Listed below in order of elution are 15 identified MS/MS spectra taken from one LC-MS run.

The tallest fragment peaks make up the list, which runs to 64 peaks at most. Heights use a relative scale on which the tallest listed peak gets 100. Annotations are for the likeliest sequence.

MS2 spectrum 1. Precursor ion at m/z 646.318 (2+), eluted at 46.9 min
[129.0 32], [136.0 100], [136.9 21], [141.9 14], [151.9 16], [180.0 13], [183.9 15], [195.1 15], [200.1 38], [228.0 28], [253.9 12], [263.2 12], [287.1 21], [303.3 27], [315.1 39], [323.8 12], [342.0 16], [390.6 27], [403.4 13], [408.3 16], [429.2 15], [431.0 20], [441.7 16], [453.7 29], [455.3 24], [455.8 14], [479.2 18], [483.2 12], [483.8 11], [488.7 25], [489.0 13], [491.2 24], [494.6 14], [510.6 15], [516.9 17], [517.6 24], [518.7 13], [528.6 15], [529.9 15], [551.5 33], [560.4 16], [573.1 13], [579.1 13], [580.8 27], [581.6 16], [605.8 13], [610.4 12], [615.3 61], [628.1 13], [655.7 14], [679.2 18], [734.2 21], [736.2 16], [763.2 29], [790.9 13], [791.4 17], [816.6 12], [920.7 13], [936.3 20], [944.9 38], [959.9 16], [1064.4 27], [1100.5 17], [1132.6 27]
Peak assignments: 315.1 is y3, 615.3 is y7, 1064.4 is y11, 228.0 is b2, 342.0 is b3, 734.2 is b7, 129.0 is y1-H2O, 200.1 is a2, 429.2 is a4, 136.0 is immonium Y
Candidates:
  NINDGYGATAPAK | 90%
Modified residues: none
Calculated mass: 1290.6204 Da
Matched intensity: 28%

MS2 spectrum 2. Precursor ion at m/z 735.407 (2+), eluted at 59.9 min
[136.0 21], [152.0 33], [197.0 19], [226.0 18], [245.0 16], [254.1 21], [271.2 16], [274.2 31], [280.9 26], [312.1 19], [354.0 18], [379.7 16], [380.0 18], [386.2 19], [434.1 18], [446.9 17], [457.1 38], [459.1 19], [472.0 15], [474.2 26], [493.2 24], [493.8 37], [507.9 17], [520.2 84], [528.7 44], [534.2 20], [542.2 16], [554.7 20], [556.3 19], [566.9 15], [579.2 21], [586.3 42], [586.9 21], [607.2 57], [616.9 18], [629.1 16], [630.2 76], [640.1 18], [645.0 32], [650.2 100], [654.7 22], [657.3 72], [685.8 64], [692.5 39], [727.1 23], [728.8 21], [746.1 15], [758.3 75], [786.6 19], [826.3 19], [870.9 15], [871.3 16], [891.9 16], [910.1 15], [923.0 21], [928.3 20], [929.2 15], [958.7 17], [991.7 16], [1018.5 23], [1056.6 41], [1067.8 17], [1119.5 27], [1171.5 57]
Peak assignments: 274.2 is y2, 630.2 is y5, 758.3 is y6, 380.0 is y6 2+, 871.3 is y7, 928.3 is y8, 1056.6 is y9, 528.7 is y9 2+, 1171.5 is y10, 586.3 is y10 2+, 650.2 is y11 2+, 685.8 is y12 2+, 542.2 is b5, 271.2 is a3, 386.2 is a4 or y3-NH3
Candidates:
  VAQDQGIKNLEVR | 99%
Modified residues: none
Calculated mass: 1468.7998 Da
Matched intensity: 35%

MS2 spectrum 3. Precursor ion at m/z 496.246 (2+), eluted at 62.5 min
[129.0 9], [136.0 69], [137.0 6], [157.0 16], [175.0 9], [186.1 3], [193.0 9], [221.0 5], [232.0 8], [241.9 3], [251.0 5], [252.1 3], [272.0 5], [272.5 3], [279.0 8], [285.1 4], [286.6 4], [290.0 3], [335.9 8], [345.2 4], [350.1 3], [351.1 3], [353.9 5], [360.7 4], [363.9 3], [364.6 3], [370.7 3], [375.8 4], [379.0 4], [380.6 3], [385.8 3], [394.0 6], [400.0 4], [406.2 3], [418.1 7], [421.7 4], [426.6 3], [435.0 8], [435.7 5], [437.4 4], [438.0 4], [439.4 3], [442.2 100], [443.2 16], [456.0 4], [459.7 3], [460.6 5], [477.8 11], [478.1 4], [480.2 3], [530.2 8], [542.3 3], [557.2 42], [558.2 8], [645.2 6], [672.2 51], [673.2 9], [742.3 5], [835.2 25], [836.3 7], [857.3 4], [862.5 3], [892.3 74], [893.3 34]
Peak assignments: 175.0 is y1, 232.0 is y2, 345.2 is y3, 442.2 is y4, 557.2 is y5, 672.2 is y6, 835.2 is y7, 892.3 is y8, 157.0 is b2, 435.0 is b4, 742.3 is b7-H2O, 129.0 is a2, 136.0 is immonium Y, 443.2 is y4 isotope, 558.2 is y5 isotope, 673.2 is y6 isotope, 836.3 is y7 isotope, 893.3 is y8 isotope
Candidates:
  VGYDDPIGR | 99%
Modified residues: none
Calculated mass: 990.4771 Da
Matched intensity: 71%

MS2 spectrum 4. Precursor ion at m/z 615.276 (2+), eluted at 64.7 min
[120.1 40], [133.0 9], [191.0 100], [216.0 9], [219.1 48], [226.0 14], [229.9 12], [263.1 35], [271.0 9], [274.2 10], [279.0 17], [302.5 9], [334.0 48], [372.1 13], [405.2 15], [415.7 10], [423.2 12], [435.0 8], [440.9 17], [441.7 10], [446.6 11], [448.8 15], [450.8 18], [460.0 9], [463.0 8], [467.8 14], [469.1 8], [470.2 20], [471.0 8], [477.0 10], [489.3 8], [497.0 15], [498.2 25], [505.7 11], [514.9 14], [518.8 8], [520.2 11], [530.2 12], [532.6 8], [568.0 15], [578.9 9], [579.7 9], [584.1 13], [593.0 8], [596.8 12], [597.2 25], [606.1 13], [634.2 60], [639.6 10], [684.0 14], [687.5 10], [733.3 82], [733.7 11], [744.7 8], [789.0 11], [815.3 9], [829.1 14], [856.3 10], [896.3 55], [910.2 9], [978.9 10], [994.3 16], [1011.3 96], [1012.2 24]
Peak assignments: 405.2 is y3, 520.2 is y4, 634.2 is y5, 733.3 is y6, 896.3 is y7, 448.8 is y7 2+, 1011.3 is y8, 579.7 is y9 2+, 219.1 is b2, 334.0 is b3, 497.0 is b4, 994.3 is y8-NH3, 191.0 is a2, 469.1 is a4, 606.1 is precursor-H2O 2+, 120.1 is immonium F, 1012.2 is y8 isotope
Candidates:
  AFDYVNDTER | 99%
Modified residues: none
Calculated mass: 1228.5360 Da
Matched intensity: 53%

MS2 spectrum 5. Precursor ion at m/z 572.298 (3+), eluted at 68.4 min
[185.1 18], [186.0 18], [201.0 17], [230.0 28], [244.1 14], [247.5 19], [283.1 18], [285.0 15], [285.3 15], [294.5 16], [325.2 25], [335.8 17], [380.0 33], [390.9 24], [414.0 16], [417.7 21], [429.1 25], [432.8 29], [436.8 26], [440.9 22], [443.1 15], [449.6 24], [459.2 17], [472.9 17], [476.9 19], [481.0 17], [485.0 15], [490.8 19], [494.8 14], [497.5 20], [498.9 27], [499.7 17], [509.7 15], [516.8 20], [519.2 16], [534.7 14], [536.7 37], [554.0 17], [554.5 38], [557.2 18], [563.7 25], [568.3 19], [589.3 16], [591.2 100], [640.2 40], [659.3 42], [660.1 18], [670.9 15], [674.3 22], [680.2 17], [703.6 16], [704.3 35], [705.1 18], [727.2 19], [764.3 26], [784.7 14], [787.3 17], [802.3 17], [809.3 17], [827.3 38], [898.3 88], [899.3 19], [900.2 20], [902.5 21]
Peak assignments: 244.1 is y2, 591.2 is y5, 704.3 is y6, 429.1 is b4, 659.3 is b6, 827.3 is b8, 414.0 is b8 2+, 898.3 is b9, 449.6 is b9 2+, 784.7 is b15 2+, 809.3 is b8-H2O, 705.1 is y6 isotope, 899.3 is b9 isotope
Candidates:
  RANSTEPAAILAEM(+15.99)PK | 99%
Modified residues: oxidation on M14
Calculated mass: 1713.8720 Da
Matched intensity: 30%

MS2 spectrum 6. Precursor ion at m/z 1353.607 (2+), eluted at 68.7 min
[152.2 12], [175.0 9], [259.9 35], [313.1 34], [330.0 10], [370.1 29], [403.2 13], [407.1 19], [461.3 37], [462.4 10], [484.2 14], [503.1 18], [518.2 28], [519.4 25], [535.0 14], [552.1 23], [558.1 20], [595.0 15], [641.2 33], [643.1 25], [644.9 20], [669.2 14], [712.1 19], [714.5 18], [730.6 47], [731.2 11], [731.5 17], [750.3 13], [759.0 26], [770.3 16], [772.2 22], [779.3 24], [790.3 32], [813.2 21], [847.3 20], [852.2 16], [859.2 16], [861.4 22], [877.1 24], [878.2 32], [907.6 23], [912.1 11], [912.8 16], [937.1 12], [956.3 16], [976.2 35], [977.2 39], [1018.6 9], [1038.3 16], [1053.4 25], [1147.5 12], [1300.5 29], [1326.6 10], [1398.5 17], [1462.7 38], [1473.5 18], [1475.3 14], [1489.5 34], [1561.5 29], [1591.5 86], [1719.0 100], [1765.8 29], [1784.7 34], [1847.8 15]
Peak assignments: 175.0 is y1, 461.3 is y4, 518.2 is y5, 730.6 is y7, 877.1 is y8, 976.2 is y9, 731.2 is y15 2+, 1719.0 is y18, 313.1 is b3, 1473.5 is b15, 643.1 is b6-NH3, 772.2 is b7-NH3, 503.1 is a5, 462.4 is y4 isotope
Candidates:
  LQAAM(+15.99)EEAQGAEGGNSGIVM(+15.99)PDGSQAR | 90%
Modified residues: oxidation on M5 and oxidation on M20
Calculated mass: 2705.2021 Da
Matched intensity: 28%

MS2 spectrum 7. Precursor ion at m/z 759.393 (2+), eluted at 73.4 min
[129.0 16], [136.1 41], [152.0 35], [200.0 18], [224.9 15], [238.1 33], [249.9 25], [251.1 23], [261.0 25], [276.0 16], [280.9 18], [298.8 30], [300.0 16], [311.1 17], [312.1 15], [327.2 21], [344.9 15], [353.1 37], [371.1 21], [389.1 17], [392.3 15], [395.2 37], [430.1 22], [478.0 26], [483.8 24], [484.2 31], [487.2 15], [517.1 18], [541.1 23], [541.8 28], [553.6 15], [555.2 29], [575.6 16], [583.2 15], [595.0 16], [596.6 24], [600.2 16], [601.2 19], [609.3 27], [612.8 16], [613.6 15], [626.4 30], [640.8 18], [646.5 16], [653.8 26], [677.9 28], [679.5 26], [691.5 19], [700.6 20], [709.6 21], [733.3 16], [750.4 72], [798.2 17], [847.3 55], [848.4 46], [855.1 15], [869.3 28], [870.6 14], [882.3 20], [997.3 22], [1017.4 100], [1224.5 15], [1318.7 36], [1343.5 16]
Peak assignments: 276.0 is y2, 733.3 is y7, 847.3 is y8, 1017.4 is y10, 1318.7 is y13, 200.0 is b2, 129.0 is y1-H2O, 371.1 is b4-NH3, 484.2 is b5-NH3, 555.2 is b6-NH3, 1224.5 is b13-H2O, 750.4 is precursor-H2O 2+
Candidates:
  QASTLAVNASDIAEK | 90%
Modified residues: none
Calculated mass: 1516.7733 Da
Matched intensity: 27%

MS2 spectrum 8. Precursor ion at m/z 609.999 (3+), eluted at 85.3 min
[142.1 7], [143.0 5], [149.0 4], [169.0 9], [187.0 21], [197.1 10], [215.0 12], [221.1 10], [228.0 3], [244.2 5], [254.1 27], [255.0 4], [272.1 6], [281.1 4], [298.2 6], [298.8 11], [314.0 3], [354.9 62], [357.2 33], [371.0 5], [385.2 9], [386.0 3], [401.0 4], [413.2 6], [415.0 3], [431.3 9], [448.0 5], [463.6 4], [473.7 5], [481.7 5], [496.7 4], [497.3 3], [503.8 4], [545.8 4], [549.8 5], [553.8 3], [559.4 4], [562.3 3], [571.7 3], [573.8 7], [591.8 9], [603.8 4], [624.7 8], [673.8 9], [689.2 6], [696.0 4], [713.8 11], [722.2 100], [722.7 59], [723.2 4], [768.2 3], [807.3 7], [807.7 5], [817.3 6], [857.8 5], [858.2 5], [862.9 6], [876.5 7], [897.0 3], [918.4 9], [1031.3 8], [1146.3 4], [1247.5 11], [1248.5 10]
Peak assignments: 431.3 is y3, 689.2 is y5, 817.3 is y6, 918.4 is y7, 1031.3 is y8, 573.8 is y9 2+, 1247.5 is y10, 673.8 is y11 2+, 722.2 is y12 2+, 807.3 is y14 2+, 858.2 is y15 2+, 215.0 is b2, 272.1 is b3, 385.2 is b4, 413.2 is y3-H2O, 197.1 is b2-H2O, 254.1 is b3-H2O, 187.0 is a2, 244.2 is a3, 357.2 is a4, 713.8 is y12-NH3 2+ or y12-H2O 2+, 1248.5 is y10 isotope
Candidates:
  LTGIPVTDLTQEERQK | 99%
Modified residues: none
Calculated mass: 1826.9738 Da
Matched intensity: 51%

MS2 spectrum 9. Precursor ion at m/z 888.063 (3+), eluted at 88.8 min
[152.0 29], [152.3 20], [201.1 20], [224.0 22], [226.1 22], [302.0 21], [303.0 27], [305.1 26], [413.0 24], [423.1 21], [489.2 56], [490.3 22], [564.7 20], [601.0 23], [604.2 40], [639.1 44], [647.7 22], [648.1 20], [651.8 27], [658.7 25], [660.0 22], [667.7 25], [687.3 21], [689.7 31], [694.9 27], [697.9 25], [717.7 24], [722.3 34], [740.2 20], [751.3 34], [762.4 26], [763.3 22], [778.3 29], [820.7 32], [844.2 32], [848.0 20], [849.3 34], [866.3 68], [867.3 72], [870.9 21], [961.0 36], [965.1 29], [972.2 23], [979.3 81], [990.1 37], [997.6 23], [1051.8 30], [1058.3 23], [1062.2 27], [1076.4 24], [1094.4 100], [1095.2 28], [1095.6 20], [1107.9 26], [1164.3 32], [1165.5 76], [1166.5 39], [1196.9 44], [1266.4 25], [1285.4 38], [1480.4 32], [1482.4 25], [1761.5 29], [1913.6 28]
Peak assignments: 303.0 is y2, 152.0 is y2 2+, 489.2 is y4, 604.2 is y5, 751.3 is y6, 866.3 is y7, 979.3 is y8, 1094.4 is y9, 1165.5 is y10, 820.7 is y15 2+, 1051.8 is y20 2+, 849.3 is y7-NH3, 1076.4 is y9-H2O, 689.7 is b16-H2O 2+, 740.2 is b17-H2O 2+, 490.3 is y4 isotope, 1166.5 is y10 isotope
Candidates:
  IGM(+15.99)GGGAASSM(+15.99)ATGTNTADLDFDSVQR | 90%
Modified residues: oxidation on M3 and oxidation on M11
Calculated mass: 2661.1647 Da
Matched intensity: 37%

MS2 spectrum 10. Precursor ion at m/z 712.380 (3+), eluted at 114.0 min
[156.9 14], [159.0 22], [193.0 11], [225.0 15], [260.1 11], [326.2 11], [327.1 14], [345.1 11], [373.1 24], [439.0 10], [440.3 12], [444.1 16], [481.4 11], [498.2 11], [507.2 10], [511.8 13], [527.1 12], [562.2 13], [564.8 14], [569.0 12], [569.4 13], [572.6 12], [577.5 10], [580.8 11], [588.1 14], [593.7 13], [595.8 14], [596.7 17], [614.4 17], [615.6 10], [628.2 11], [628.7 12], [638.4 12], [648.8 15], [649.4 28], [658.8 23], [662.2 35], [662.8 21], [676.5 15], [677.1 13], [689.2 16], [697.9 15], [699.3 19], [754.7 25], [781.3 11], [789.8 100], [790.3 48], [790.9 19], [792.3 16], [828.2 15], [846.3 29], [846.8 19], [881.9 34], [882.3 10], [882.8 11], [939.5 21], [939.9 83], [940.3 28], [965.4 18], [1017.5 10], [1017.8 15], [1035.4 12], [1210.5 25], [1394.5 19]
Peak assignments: 828.2 is y7, 965.4 is y8, 1210.5 is y11, 662.2 is y12 2+, 1394.5 is y13, 697.9 is y13 2+, 789.8 is y15 2+, 846.3 is y16 2+, 564.8 is y16 3+, 881.9 is y17 2+, 939.9 is y18 2+, 1017.5 is y20 2+, 159.0 is b2, 373.1 is b4, 444.1 is b5, 628.2 is b7, 1035.4 is y9-NH3, 596.7 is y11-H2O 2+, 345.1 is a4
Candidates:
  TGVDALAIAIGTSHGAYKFSR | 99%
Modified residues: none
Calculated mass: 2134.1171 Da
Matched intensity: 42%

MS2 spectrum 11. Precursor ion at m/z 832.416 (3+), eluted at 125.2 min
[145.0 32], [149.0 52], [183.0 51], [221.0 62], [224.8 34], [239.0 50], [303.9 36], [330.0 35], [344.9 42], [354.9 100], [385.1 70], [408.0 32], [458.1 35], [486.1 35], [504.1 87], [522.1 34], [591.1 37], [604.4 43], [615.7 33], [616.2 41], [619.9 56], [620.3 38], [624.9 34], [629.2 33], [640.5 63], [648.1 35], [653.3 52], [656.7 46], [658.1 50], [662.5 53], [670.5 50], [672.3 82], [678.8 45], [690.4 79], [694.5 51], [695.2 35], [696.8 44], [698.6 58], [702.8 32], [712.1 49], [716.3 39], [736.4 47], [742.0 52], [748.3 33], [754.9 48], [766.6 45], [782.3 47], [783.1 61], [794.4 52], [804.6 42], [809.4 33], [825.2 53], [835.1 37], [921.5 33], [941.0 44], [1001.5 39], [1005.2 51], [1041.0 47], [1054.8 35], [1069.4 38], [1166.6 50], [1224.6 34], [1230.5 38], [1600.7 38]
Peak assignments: 385.1 is y3, 1166.6 is y9, 648.1 is y11 2+, 748.3 is y13 2+, 804.6 is y14 2+, 504.1 is b5, 716.3 is b7, 1001.5 is b10, 145.0 is a2 or y2 2+
Candidates:
  TAESDIVDGLTVGADDYM(+15.99)LKPIR | 90%
Modified residues: oxidation on M18
Calculated mass: 2494.2261 Da
Matched intensity: 14%

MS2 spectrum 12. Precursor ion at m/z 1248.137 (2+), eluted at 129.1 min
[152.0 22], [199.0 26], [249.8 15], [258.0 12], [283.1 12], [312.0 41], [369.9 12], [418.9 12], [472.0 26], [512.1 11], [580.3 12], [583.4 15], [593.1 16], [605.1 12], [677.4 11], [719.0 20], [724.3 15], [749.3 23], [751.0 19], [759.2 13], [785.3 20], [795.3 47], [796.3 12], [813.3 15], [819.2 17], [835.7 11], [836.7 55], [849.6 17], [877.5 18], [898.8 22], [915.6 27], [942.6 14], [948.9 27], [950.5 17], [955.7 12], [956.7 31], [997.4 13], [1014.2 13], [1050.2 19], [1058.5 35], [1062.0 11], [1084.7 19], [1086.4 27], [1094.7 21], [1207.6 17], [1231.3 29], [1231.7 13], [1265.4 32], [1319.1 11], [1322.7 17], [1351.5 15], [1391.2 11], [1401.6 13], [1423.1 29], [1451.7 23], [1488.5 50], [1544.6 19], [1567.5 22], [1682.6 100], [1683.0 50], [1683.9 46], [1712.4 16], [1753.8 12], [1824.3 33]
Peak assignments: 1094.7 is y10, 1207.6 is y11, 1488.5 is y14, 1682.6 is y16, 1753.8 is y17, 877.5 is y17 2+, 1084.7 is y21 2+, 813.3 is b8, 1401.6 is b14, 724.3 is b7-H2O, 795.3 is b8-H2O, 1086.4 is b11-H2O, 785.3 is a8
Candidates:
  TEPNATQAPPPAILFVDDEATAVK | 90%
Modified residues: none
Calculated mass: 2494.2591 Da
Matched intensity: 26%

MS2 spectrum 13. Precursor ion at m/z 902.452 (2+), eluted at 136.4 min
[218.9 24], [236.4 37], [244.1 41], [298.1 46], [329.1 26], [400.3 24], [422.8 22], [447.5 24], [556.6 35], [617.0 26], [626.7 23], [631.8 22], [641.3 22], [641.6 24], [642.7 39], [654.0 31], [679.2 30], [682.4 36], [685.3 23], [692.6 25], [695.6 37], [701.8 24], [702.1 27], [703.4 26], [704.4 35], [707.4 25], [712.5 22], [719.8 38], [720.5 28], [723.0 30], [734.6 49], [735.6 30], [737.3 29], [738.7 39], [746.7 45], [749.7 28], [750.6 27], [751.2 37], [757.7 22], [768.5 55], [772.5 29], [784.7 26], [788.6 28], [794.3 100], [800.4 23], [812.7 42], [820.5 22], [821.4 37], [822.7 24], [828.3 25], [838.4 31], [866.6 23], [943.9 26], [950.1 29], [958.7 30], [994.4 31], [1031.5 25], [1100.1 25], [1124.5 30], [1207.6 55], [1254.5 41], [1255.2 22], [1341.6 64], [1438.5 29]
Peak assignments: 244.1 is y2, 707.4 is y6, 794.3 is y7, 994.4 is y9, 1254.5 is y11, 1341.6 is y12, 1438.5 is y13, 719.8 is y13 2+, 218.9 is b2
Candidates:
  AFFPSPYSLSQFTSPK | 99%
Modified residues: none
Calculated mass: 1802.8879 Da
Matched intensity: 19%

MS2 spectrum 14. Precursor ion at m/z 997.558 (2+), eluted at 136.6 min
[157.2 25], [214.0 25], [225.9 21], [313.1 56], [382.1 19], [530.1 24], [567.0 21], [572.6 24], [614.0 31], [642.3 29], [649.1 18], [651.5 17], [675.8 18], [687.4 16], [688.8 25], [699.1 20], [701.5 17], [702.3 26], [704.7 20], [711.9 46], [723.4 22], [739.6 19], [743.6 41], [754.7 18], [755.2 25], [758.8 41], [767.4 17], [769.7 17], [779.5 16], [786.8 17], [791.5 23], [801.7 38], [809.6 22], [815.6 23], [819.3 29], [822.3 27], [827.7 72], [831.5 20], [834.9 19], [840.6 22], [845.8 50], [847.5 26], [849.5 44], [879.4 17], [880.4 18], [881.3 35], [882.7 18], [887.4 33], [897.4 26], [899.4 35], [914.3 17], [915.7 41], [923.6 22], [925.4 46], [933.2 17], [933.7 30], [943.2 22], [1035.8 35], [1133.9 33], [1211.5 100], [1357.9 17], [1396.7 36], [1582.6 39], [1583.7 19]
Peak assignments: 702.3 is y6, 914.3 is y8, 1211.5 is y11, 1396.7 is y14, 699.1 is y14 2+, 1582.6 is y16, 214.0 is b2, 313.1 is b3, 880.4 is b10, 897.4 is y8-NH3, 755.2 is a9, 1583.7 is y16 isotope
Candidates:
  NVVVSVGGAPSIPDAFVPLR | 90%
Modified residues: none
Calculated mass: 1993.0997 Da
Matched intensity: 23%

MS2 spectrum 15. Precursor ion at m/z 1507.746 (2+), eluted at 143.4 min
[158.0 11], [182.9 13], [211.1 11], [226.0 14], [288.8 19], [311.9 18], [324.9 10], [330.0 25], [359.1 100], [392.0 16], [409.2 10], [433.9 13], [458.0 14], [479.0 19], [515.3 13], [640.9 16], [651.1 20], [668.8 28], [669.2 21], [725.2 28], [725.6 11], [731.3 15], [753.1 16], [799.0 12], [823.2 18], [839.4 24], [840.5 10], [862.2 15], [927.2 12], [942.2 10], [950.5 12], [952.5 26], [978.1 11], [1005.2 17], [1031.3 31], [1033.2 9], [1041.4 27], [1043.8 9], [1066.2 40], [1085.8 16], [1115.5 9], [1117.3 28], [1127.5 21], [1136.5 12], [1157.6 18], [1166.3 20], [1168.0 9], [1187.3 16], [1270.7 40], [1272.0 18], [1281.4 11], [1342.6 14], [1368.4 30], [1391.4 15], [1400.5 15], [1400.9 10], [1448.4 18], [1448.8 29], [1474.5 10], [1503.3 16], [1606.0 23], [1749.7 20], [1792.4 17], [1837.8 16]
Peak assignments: 359.1 is y3, 458.0 is y4, 515.3 is y5, 725.2 is y7, 839.4 is y8, 952.5 is y9, 1606.0 is y16, 1400.5 is y26 2+, 311.9 is b3, 669.2 is b6, 158.0 is y1-NH3, 651.1 is b6-H2O, 1391.4 is b12-H2O, 1448.4 is b13-H2O, 840.5 is y8 isotope
Candidates:
  ITPIEDM(+15.99)PYM(+15.99)ADGTPADIVLNPLGVPSR | 90%
Modified residues: oxidation on M7 and oxidation on M10
Calculated mass: 3013.4777 Da
Matched intensity: 30%

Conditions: Sample source (organism): Cupriavidus necator H16. The sample: strain: H16 (ATCC 17699); material: cell pellet; medium: defined minimal medium DSM 55 modified. Peptides were generated by digestion with trypsin. MS/MS acquired on Orbitrap Fusion Lumos. MS2 resolution: low (0.5 m/z tolerance).